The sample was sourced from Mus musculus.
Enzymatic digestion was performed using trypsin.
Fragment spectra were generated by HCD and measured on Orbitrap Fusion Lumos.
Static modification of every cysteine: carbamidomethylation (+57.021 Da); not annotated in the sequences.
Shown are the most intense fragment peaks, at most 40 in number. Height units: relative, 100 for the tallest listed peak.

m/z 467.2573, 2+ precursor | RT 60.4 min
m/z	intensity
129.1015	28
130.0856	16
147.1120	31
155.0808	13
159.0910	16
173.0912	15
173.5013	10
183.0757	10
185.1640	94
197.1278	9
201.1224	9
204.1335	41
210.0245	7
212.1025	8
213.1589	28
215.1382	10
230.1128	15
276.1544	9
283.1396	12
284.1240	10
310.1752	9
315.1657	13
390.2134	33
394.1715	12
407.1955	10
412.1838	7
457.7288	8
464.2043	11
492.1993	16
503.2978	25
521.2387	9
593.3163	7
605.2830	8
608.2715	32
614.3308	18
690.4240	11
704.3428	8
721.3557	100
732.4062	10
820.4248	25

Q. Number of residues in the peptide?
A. 8 amino acid residues.

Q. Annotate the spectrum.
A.
mz,ion
129.10,y1-H2O
130.09,y1-NH3
147.11,y1
185.16,a2
201.12,int LS
213.16,b2
276.15,y2
315.17,int LSN
407.20,y3
521.24,y4
608.27,y5
721.36,y6
820.42,y7

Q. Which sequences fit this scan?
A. IVLSNMEK [99%]

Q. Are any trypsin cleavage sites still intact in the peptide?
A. No site was missed.